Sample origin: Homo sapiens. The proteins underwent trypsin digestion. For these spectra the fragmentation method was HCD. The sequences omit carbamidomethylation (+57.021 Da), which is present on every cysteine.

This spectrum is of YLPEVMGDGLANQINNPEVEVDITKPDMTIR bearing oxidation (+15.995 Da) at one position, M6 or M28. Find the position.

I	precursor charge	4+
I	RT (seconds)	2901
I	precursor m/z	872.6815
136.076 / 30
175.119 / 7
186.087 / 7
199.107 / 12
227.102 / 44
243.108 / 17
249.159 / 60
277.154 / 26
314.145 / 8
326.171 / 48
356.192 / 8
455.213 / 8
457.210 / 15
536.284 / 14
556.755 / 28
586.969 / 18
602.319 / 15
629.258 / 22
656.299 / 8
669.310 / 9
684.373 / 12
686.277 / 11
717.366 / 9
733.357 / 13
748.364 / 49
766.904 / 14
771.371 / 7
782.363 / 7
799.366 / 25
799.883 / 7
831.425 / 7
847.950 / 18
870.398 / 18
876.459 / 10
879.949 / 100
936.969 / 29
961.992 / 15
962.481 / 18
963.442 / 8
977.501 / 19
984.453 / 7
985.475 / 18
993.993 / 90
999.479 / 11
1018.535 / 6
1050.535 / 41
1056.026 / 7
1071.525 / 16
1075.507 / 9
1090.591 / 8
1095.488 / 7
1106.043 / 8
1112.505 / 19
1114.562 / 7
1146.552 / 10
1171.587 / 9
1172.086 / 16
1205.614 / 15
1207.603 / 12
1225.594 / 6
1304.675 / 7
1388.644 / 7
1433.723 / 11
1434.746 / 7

The modification is on M28: YLPEVMGDGLANQINNPEVEVDITKPDM[Oxidation]TIR. M28 accounts for y6 at 748.364, y15++ at 879.949 and y17++ at 993.993, which M6 cannot do.

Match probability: 0.99
Fragment annotation:
136.076 imm Y
175.119 y1
186.087 internal-AN
199.107 internal-PE-CO
227.102 internal-PE
243.108 internal-NQ
249.159 a2
277.154 b2
314.145 internal-ANQ
326.171 internal-PEV
356.192 b3-H2O
455.213 internal-PEVE
457.210 internal-PEVM
536.284 y4
586.969 y15+++
602.319 b5
629.258 internal-PEVMGD
669.310 internal-PEVEVD
717.366 y12++
733.357 b6
748.364 y6
766.904 y13++
831.425 y14++
847.950 y15-CH4SO++
876.459 y7
879.949 y15++
936.969 y16++
961.992 y17-CH4SO++
977.501 y8
985.475 y17-NH3++
993.993 y17++
1018.535 y18-CH4SO++
1050.535 y18++
1075.507 b10
1090.591 y9
1106.043 y19-NH3++
1114.562 y19++
1146.552 b11
1171.587 y20++
1172.086 y20++ isotope
1205.614 y10
1304.675 y11
1388.644 b13
1433.723 y12